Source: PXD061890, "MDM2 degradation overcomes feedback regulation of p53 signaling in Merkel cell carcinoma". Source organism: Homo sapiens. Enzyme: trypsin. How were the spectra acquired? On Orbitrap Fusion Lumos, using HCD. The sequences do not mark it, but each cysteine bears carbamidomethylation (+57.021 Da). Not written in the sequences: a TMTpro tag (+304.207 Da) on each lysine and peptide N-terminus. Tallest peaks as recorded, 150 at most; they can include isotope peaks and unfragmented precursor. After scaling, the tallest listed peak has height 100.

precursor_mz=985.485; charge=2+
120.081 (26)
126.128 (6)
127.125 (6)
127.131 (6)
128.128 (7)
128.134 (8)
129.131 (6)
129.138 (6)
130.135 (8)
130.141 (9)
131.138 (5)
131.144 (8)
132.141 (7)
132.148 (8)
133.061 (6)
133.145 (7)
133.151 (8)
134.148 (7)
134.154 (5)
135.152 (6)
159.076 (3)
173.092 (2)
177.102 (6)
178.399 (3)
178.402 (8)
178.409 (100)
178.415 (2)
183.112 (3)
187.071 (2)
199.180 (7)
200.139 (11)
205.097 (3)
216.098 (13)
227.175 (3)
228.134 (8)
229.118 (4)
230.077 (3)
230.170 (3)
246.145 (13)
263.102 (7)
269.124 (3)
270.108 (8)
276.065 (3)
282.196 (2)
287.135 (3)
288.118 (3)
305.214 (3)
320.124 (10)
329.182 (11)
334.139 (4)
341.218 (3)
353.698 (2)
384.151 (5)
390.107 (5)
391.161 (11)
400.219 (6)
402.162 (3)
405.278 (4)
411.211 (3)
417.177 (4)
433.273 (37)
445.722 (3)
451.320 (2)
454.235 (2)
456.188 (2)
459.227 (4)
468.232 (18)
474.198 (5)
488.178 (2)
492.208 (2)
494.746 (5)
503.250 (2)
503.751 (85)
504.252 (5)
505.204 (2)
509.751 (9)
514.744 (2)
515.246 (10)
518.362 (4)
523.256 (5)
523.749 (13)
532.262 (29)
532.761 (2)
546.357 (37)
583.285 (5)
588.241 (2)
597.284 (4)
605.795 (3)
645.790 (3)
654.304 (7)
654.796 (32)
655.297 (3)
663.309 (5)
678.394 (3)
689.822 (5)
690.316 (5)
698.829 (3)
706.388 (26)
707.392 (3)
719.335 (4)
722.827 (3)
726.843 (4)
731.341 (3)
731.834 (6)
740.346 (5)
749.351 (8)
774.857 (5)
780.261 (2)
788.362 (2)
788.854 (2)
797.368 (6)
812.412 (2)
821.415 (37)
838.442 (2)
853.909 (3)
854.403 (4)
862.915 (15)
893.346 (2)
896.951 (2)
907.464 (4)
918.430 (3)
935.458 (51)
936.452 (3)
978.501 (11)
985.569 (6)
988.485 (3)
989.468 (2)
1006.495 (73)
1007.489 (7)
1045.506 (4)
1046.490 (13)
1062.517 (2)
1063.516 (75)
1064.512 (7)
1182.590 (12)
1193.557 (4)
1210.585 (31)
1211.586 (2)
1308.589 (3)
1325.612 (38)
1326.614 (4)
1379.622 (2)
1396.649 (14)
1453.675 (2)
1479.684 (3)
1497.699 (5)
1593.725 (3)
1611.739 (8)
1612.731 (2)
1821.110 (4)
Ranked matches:
1) QLCDNAGFDATNILN (prob. 0.99)
Modifications: only the fixed ones; Bond coverage: 13 of 14; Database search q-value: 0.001; Protein match: T-complex protein 1 subunit eta (CCT7, Q99832); Protein's organism: Homo sapiens; Observed mass: 1968.955 Da
Peaks accounted for: 120.081 immonium F, 126.128 reporter ion, 127.125 reporter ion, 127.131 reporter ion, 128.128 reporter ion, 128.134 reporter ion, 129.131 reporter ion, 129.138 reporter ion, 130.135 reporter ion, 130.141 reporter ion, 131.138 reporter ion, 131.144 reporter ion, 132.141 reporter ion, 132.148 reporter ion, 133.145 reporter ion, 133.151 reporter ion, 134.148 reporter ion, 134.154 reporter ion, 135.152 reporter ion, 159.076 internal DA-CO, 173.092 internal AT, 177.102 internal GF-CO, 187.071 internal DA, 199.180 internal IL-CO, 205.097 internal GF, 216.098 internal TN, 227.175 internal IL, 228.134 y2-H2O, 229.118 y2-NH3, 230.077 internal DN, 246.145 y2, 263.102 internal FD, 269.124 internal ATN-H2O, 270.108 internal DAT-H2O, 276.065 internal CD, 287.135 internal ATN, 288.118 internal DAT, 305.214 intact tag, 320.124 internal GFD, 329.182 internal TNI, 334.139 internal FDA, 341.218 y3-H2O, 390.107 internal CDN, 391.161 internal AGFD, 400.219 internal ATNI, 402.162 internal DATN, 405.278 a1, 433.273 b1, 518.362 a2, 546.357 b2, 678.394 a3, 706.388 b3, 707.392 b3 isotope, 821.415 b4, 907.464 a5, 918.430 b5-NH3, 935.458 b5, 978.501 a6, 988.485 b6-H2O, 989.468 b6-NH3, 1006.495 b6, 1007.489 b6 isotope, 1045.506 b7-H2O, 1046.490 b7-NH3, 1063.516 b7, 1064.512 b7 isotope, 1182.590 a8, 1193.557 b8-NH3, 1210.585 b8, 1211.586 b8 isotope, 1308.589 b9-NH3, 1325.612 b9, 1326.614 b9 isotope, 1379.622 b10-NH3, 1396.649 b10, 1479.684 b11-H2O, 1497.699 b11, 1593.725 b12-H2O, 1611.739 b12, 1612.731 b12 isotope